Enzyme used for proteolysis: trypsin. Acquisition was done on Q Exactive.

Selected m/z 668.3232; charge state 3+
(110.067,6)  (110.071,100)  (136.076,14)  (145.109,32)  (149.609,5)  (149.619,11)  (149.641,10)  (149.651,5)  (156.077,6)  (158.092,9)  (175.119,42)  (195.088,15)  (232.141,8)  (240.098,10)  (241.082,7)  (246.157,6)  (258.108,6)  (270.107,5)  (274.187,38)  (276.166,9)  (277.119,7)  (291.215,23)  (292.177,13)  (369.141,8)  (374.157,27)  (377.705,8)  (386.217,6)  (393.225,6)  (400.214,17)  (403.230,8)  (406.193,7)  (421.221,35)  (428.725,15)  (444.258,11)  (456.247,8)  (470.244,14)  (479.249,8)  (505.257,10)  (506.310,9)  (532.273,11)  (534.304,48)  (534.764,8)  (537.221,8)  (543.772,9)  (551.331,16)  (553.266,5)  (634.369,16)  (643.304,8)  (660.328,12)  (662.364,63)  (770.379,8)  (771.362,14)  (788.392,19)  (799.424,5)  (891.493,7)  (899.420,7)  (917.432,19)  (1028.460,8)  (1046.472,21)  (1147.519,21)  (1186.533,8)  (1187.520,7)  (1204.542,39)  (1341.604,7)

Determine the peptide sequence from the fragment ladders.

The precursor at m/z 668.3232, charge 3+, has a neutral mass of 2001.948 Da.

Here is the y series, read from the C-terminus and starting from water plus a proton (19.018):
y1 175.119: +156.101 = R
y2 274.187: +99.068 = V
y3 403.230: +129.043 = E
y4 532.273: +129.043 = E
y5 660.328: +128.055 = Q
y6 788.392: +128.064 = Q
y7 917.432: +129.040 = E
y8 1046.472: +129.040 = E
y9 1147.519: +101.047 = T
y10 1204.542: +57.023 = G
y11 1341.604: +137.062 = H
MH+ minus the last y ion: 661.35 = a stretch of undetermined residues

Starting from a proton (1.007), the b series reads from the N-terminus:
b1 292.177: +291.170 = F with the terminal +144.10
b2 421.221: +129.044 = E
b3 534.304: +113.083 = L/I
b4 662.364: +128.060 = Q
b5 799.424: +137.060 = H

Assigned peptide [iTRAQ4plex]-FELQHGTEEQQEEVR, theoretical mass 2001.951 Da. Caveat: nothing in these steps tells L from I.

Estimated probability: 0.99
Peak annotations:
mz,ion
110.071,Imm-H
145.109,cleaved tag
158.092,y1-NH3
175.119,y1
195.088,int HG
240.098,int EQ-H2O
258.108,int EQ
274.187,y2
292.177,b1
393.225,a2
400.214,b5++
403.230,y3
421.221,b2
428.725,b6++
470.244,b7-H2O++
479.249,b7++
506.310,a3
532.273,y4
534.304,b3
534.764,b8-H2O++
543.772,b8++
634.369,a4
643.304,y5-NH3
660.328,y5
662.364,b4
770.379,y6-H2O
771.362,y6-NH3
788.392,y6
799.424,b5
899.420,y7-H2O
917.432,y7
1028.460,y8-H2O
1046.472,y8
1147.519,y9
1186.533,y10-H2O
1187.520,y10-NH3
1204.542,y10
1341.604,y11